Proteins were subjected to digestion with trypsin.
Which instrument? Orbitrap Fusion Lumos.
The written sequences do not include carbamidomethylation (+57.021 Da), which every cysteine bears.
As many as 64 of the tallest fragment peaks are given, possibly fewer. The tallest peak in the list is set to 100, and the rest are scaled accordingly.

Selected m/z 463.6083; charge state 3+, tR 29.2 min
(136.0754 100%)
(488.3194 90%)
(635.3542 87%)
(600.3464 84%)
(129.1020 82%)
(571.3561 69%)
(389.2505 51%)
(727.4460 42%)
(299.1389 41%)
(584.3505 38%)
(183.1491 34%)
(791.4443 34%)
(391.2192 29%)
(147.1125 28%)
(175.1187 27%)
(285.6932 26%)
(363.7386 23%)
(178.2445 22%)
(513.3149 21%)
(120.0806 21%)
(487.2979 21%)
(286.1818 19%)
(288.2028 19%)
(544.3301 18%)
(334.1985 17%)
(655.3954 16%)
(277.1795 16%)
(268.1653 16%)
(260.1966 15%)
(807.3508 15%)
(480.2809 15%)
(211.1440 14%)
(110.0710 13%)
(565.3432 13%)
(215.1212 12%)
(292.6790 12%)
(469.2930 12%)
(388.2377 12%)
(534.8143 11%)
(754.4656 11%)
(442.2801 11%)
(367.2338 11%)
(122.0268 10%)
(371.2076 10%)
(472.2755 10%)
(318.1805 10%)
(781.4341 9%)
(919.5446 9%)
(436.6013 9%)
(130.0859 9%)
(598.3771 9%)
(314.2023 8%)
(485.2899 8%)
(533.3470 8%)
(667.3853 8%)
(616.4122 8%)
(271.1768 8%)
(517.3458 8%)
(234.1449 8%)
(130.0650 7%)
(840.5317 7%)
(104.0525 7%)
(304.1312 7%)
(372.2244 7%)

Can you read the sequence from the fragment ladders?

Precursor (3+) at m/z 463.6083: neutral mass 1387.803 Da.

y ions: C-terminus first, starting mass water plus a proton (19.018):
y1 175.1187: +156.1009 = R
y2 288.2028: +113.0841 = L/I
y3 389.2505: +101.0477 = T
y4 488.3194: +99.0689 = V
y5 635.3542: +147.0348 = M(+15.99)
y? 791.4443: +156.0901 = perhaps R, or G + V (order unknown)
MH+ - last y ion: 597.37 = a gap, not read here

With a proton (1.007) as the starting point, the b ladder from the N-terminus reads:
b? 388.2377: +387.2304 = a gap, not read here
b? 485.2899: +97.0522 = P
b? 598.3771: +113.0872 = L/I
b? 655.3954: +57.0183 = G
b? 754.4656: +99.0702 = V

Combined: <gap 387.2304>PLGVM[+15.9949]VTLR. These steps give only the mass of each gap. Any L could be I.

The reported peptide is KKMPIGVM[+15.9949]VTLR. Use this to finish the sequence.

KKM weighs 387.230, for the gap of 387.2304.
Calculated mass 1387.804 Da; observed 1387.803 Da.

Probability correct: 99%
Ion assignments: [(104.05, "immonium M"), (129.10, "b2++"), (175.12, "y1"), (234.14, "b4-H2O++"), (268.17, "int. PIG"), (271.18, "y2-NH3"), (286.18, "y5-CH4SO++"), (288.20, "y2"), (304.13, "int. GVM[+15.9949]"), (318.18, "y5++"), (367.23, "int. PIGV"), (371.21, "b3-NH3"), (372.22, "y3-NH3"), (388.24, "b3"), (389.25, "y3"), (485.29, "b4"), (488.32, "y4"), (571.36, "y5-CH4SO"), (598.38, "b5"), (635.35, "y5"), (655.40, "b6"), (727.45, "y7-CH4SO"), (754.47, "b7"), (791.44, "y7"), (840.53, "y8-CH4SO")]